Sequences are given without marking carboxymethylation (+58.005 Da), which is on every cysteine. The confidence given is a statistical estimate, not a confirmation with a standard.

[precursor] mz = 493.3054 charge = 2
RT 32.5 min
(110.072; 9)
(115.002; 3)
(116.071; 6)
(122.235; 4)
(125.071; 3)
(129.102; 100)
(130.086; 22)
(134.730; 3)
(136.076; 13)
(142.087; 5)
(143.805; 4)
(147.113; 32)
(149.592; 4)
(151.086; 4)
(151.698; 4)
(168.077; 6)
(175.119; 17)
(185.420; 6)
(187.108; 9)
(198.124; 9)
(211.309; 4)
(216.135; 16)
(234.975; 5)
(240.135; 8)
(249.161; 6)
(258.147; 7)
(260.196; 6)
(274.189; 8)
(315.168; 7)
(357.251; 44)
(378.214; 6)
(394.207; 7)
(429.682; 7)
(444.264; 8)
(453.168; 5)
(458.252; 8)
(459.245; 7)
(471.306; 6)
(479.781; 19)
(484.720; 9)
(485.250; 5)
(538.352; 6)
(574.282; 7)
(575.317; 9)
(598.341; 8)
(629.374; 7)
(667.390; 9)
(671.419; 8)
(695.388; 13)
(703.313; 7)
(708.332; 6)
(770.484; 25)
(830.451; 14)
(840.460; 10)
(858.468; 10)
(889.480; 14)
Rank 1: SKVNTVPLK, 0.99
PTMs: none; Formula: C44H80N12O13; Precursor mass error: -0.5 ppm; Bonds covered: 5 of 8; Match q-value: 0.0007; Source protein: TBC1 domain family member 22B (TBC1D22B, Q9NU19); Residues: 44-52; Species: Homo sapiens; Precursor neutral mass: 984.596 Da
Matched peaks: {"y1-H2O": 129.102, "y1-NH3": 130.086, "y1": 147.113, "b2-H2O": 198.124, "b2": 216.135, "y2": 260.196, "int. VNT": 315.168, "y3": 357.251, "b6": 629.374, "y6": 671.419, "y7": 770.484}

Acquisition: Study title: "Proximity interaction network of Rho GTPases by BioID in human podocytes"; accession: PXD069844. In terms of species, the sample is from Homo sapiens. Recorded for this sample: material: immortalized podocytes, streptavidin pulldown; treatment: BioID bait Cdc42; genotype: wild type. Digest: trypsin. For these measurements the instrument was Orbitrap Fusion.